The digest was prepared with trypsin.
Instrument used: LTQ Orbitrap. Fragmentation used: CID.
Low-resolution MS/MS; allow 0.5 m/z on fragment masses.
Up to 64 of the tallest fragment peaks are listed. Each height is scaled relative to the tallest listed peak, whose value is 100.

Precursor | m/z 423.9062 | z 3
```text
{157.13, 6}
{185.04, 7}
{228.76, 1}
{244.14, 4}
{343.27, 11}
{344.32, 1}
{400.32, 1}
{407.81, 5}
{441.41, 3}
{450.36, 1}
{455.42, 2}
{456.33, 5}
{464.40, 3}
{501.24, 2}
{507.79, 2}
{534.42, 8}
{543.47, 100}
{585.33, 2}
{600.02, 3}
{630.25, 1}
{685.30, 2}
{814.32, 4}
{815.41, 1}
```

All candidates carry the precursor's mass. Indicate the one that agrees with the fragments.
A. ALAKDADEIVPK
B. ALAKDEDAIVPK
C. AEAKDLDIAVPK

(A)
How many b and y ions does each candidate match? 13 for A, 11 for B and 5 for C.

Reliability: 99%
Ion assignments:
244.14 y2 +PK
456.33 y4 +IV
585.33 y5 +E
507.79 y9++
543.47 y10++ +A
600.02 y11++ +L
185.04 b2 +AL
685.30 b7
814.32 b8 +E
407.81 b8++
464.40 b9++ +I
534.42 y10-H2O++
455.42 b9-H2O++
157.13 a2
343.27 y3 or b7++
815.41 b8 isotope